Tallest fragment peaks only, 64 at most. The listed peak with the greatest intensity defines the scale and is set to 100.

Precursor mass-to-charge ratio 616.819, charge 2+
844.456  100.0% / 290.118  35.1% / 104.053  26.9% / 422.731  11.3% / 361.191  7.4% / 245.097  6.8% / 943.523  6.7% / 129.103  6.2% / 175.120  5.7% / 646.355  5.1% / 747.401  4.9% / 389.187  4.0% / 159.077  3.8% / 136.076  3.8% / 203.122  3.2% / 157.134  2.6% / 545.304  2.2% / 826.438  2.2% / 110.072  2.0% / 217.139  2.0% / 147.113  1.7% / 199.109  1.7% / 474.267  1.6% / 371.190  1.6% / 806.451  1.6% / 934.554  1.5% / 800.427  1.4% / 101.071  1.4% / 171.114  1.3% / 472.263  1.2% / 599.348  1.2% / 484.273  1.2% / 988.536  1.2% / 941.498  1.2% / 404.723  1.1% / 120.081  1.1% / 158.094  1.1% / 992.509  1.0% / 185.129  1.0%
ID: TGMVPTTAIGER
Certainty: 0.99
Modified residues: none | Monoisotopic mass: 1231.6231 Da | Explained intensity: 85% | Cleavages seen: 8 of 11 | Precursor neutral mass: 1231.623 Da | Residues whose order the peaks leave open: T1-G2, I9-E11
Explained peaks:
844.456  100.0% "y8" / 290.118  35.1% "b3" / 104.053  26.9% "imm M" / 422.731  11.3% "y8 2+" / 361.191  7.4% "a4" / 245.097  6.8% "?" / 943.523  6.7% "y9" / 129.103  6.2% "?" / 175.120  5.7% "y1" / 646.355  5.1% "y6" / 747.401  4.9% "y7" / 389.187  4.0% "b4" / 159.077  3.8% "b2" / 136.076  3.8% "?" / 203.122  3.2% "?" / 157.134  2.6% "internal AI-CO" / 545.304  2.2% "y5" / 826.438  2.2% "y8-H2O" / 110.072  2.0% "?" / 217.139  2.0% "?" / 147.113  1.7% "?" / 199.109  1.7% "internal PT" / 474.267  1.6% "y4" / 371.190  1.6% "?" / 806.451  1.6% "?" / 934.554  1.5% "?" / 800.427  1.4% "?" / 101.071  1.4% "?" / 171.114  1.3% "internal IG" / 472.263  1.2% "y9 2+" / 599.348  1.2% "?" / 484.273  1.2% "?" / 988.536  1.2% "?" / 941.498  1.2% "?" / 404.723  1.1% "?" / 120.081  1.1% "?" / 158.094  1.1% "y1-NH3" / 992.509  1.0% "?" / 185.129  1.0% "internal AI"

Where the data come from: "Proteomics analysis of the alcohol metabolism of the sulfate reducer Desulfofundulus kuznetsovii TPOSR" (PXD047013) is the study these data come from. Organism: Desulfofundulus sp. TPOSR. Experimental condition: strain: TPOSR (DSM 110707); genome: GCF_011393055.1; material: cells; treatment: lactate (20 mM) as electron donor; time: mid-exponential phase. Enzymatic digestion was performed using trypsin. MS/MS on Orbitrap Exploris 480, fragmentation by HCD.